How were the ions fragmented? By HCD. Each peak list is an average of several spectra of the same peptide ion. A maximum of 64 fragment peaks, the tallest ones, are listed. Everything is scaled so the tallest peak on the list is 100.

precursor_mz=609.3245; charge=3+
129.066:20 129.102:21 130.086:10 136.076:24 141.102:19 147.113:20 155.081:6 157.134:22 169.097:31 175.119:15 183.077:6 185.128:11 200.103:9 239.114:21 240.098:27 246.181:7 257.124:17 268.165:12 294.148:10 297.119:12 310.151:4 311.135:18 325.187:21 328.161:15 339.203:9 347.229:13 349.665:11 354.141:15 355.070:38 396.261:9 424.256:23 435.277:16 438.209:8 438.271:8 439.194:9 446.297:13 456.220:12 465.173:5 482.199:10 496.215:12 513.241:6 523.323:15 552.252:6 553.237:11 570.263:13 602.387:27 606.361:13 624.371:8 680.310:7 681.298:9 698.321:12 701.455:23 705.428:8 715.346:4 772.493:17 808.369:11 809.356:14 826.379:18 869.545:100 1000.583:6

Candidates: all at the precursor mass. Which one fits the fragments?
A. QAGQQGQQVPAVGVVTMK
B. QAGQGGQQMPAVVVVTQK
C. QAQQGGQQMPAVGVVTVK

Answer C: QAQQGGQQMPAVGVVTVK. Per candidate, the matched b and y ions number 8 for A, 4 for B and 17 for C.

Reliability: confident
Matched peaks:
* 147.113 = y1+
* 246.181 = y2+
* 347.229 = y3+
* 446.297 = y4+
* 602.387 = y6+
* 701.455 = y7+
* 772.493 = y8+
* 869.545 = y9+
* 435.277 = y9++
* 1000.583 = y10+
* 200.103 = b2+
* 328.161 = b3+
* 456.220 = b4+
* 513.241 = b5+
* 570.263 = b6+
* 698.321 = b7+
* 826.379 = b8+
* 129.102 = y1-H2O+
* 130.086 = y1-NH3+
* 183.077 = b2-NH3+
* 310.151 = b3-H2O+
* 311.135 = b3-NH3+
* 438.209 = b4-H2O+
* 439.194 = b4-NH3+
* 496.215 = b5-NH3+
* 552.252 = b6-H2O+
* 553.237 = b6-NH3+
* 680.310 = b7-H2O+
* 681.298 = b7-NH3+
* 808.369 = b8-H2O+
* 809.356 = b8-NH3+
* 141.102 = PA-CO internal
* 169.097 = PA internal
* 257.124 = QQ internal
* 268.165 = PAV internal
* 325.187 = PAVG internal
* 424.256 = PAVGV internal
* 523.323 = PAVGVV internal